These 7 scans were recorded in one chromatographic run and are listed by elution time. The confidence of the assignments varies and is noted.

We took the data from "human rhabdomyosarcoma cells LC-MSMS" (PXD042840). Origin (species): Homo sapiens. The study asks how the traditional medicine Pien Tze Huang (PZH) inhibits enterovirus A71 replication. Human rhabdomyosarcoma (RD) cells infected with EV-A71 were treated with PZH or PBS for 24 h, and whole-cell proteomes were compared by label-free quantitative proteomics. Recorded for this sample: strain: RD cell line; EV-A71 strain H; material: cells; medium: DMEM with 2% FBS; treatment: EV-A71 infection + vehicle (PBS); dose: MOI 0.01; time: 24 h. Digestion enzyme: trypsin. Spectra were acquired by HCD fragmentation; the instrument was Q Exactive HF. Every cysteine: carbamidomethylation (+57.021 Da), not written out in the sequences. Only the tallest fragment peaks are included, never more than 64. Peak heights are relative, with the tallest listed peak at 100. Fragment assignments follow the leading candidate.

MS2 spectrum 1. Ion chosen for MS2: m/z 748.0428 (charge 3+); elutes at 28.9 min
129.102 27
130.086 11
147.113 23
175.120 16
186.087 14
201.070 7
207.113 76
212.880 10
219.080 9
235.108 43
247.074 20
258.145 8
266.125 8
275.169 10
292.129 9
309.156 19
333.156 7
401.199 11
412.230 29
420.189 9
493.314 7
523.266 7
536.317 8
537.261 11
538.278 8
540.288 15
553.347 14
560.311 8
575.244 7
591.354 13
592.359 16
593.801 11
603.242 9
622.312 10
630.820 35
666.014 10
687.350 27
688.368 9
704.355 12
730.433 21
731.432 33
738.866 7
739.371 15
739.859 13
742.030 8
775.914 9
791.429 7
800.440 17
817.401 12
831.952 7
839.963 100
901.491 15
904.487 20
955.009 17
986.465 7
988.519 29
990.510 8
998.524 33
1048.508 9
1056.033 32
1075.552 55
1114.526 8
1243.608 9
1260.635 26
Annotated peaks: y1-H2O (129.102) | y1-NH3 (130.086) | y1 (147.113) | a2 (219.080) | b2 (247.074) | y16+++ (666.014) | prec-H2O+++ (742.030) | y12++ (791.429) | y13++ (839.963) | y14++ (904.487) | y15++ (955.009) | y16++ (998.524) | b17++ (1048.508) | y17++ (1056.033)
Proposed sequence: MDSTEPPYSQK[Trimethyl]RYEEIVK, probability 0.35
Measured neutral mass: 2241.107 Da

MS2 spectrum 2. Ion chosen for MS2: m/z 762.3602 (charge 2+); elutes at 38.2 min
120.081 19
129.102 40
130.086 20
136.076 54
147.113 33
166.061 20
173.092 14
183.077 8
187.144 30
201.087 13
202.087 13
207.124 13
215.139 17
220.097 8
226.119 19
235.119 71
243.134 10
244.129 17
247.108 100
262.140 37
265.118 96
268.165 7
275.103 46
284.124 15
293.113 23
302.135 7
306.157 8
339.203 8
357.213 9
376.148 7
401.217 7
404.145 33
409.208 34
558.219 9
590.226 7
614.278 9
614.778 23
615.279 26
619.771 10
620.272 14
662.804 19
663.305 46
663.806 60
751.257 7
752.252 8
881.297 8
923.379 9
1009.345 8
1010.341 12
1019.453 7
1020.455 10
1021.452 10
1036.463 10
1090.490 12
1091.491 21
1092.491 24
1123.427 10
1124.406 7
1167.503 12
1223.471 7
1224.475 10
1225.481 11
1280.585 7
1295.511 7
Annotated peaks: y1-H2O (129.102) | y1-NH3 (130.086) | y1 (147.113) | b2-H2O (226.119) | b2 (244.129) | b3-H2O (339.203) | b3 (357.213) | y8 (923.379) | y9 (1036.463) | y10 (1167.503) | y11 (1280.585)
Proposed sequence: DKLMIEMDGTENK, probability 0.95
Matched intensity: 14%
Bonds covered: 5 of 12
Measured neutral mass: 1522.706 Da
Order not shown by the fragments: D1-K2, E6-N12

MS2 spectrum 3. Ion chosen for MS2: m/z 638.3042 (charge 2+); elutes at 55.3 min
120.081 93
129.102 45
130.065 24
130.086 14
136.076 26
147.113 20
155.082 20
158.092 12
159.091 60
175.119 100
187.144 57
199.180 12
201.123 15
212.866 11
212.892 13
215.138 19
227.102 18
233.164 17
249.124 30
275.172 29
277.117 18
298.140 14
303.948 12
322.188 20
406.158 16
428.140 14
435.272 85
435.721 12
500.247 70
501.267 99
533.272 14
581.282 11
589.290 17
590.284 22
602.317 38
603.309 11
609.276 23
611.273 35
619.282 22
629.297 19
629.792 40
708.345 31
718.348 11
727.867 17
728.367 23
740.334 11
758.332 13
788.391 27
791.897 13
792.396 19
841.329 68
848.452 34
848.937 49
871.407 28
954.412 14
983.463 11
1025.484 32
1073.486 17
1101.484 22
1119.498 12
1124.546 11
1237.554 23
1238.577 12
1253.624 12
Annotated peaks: no assignments
Proposed sequence: no reliable match
Measured neutral mass: 1274.594 Da

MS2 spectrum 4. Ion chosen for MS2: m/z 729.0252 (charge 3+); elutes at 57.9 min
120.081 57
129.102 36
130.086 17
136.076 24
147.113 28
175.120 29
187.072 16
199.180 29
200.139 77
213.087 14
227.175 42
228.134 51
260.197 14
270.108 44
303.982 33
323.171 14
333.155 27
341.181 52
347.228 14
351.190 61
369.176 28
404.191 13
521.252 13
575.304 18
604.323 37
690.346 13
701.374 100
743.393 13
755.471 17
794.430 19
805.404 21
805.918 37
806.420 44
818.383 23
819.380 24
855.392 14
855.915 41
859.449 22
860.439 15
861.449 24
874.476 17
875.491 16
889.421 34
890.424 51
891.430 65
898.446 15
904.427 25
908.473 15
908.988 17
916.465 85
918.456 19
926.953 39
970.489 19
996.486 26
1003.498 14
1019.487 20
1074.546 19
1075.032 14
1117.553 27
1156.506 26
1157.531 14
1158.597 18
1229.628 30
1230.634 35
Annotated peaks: imm. F (120.081) | y1 (175.120) | internal GIG (228.134) | b3 (333.155) | y6++ (351.190) | b4 (404.191) | y5 (604.323) | y6 (701.374) | y16++ (805.404) | y17++ (855.915) | y8 (859.449) | y18++ (891.430) | y9-H2O (898.446) | y9 (916.465) | y19-NH3++ (918.456) | y19++ (926.953) | y21++ (1019.487) | b12 (1156.506)
Proposed sequence: FGQAATMEGIGAIGGTPPAFNR and a sodium ion in place of a proton (+21.982 Da), position not fixed by the fragments, probability 0.90
Measured neutral mass: 2184.054 Da

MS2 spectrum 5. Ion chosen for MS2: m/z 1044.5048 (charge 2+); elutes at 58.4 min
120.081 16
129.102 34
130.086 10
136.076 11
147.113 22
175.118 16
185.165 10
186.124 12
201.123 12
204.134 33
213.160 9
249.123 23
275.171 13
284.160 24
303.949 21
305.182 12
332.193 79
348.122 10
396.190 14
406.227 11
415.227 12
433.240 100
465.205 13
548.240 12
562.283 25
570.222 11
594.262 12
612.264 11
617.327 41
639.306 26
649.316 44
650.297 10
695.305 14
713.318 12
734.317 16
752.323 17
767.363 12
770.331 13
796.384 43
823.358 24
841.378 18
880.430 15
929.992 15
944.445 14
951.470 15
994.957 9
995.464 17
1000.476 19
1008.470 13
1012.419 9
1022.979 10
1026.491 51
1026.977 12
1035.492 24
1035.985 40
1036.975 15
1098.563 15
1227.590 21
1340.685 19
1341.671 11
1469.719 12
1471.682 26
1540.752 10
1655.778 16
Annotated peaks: no assignments
Proposed sequence: unknown
Measured neutral mass: 2086.995 Da

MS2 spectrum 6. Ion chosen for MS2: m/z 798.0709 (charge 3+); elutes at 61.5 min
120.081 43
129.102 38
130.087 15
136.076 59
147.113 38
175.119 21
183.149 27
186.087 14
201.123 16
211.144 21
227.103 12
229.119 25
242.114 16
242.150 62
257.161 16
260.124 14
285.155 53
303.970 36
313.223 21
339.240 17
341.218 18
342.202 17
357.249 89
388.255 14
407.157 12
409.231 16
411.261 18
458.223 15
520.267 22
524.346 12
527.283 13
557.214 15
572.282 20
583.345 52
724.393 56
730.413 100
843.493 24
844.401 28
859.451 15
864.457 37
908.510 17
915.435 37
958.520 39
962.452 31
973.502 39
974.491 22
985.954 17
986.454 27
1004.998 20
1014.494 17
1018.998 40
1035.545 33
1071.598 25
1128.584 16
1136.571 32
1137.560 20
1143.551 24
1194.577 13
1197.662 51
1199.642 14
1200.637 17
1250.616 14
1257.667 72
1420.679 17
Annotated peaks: imm. F (120.081) | y1-H2O (129.102) | y1-NH3 (130.087) | imm. Y (136.076) | y1 (147.113) | internal ALK (313.223) | y3-H2O (339.240) | internal VEL (342.202) | y3 (357.249) | internal YNE (407.157) | b8++ (458.223) | b10++ (572.282) | y5 (583.345) | y6 (730.413) | y7 (859.451) | b8 (915.435) | y8 (973.502) | b9 (1014.494) | y9 (1136.571) | b10 (1143.551)
Proposed sequence: N[Deamidated]ALKQETEVELYNEFPEPIK, probability 0.50; or NALKQ[Deamidated]ETEVELYNEFPEPIK, probability 0.40
Positional isomers that this scan does not fully resolve.
Measured neutral mass: 2391.191 Da

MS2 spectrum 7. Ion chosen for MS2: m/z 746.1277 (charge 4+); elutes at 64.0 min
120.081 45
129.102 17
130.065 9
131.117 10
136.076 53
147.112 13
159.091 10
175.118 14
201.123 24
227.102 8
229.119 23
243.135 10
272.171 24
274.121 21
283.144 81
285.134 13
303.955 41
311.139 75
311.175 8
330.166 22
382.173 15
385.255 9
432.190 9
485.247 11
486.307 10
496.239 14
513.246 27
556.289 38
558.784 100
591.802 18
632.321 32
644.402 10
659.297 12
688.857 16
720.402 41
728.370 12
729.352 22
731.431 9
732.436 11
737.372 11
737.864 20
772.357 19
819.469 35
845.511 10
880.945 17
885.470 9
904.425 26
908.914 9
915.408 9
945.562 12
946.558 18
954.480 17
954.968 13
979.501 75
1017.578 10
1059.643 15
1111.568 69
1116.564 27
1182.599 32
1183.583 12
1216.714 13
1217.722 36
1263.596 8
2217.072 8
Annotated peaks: imm. F (120.081) | y1 (175.118) | y2 (272.171) | y3 (385.255) | y4 (486.307) | internal DLFH (513.246) | y9++ (558.784) | y10++ (632.321) | y11++ (688.857) | y6 (720.402) | b13-NH3++ (737.372) | y12-NH3++ (737.864) | y7 (819.469) | y8 (979.501) | y9 (1116.564) | y20-NH3++ (1182.599) | y19-NH3 (2217.072)
Proposed sequence: EN[Deamidated]RSLFTDVVAEKDLFHCVSFTLPR, probability 0.85; or ENRSLFTDVVAEKDLFHCVSFTLPR isolated at M+1, probability 0.05
Deamidation and a 13C precursor both add about 1 Da.
Matched intensity: 36%
Bonds covered: 10 of 24
Measured neutral mass: 2980.482 Da
Order not shown by the fragments: E1-D14, S20-F21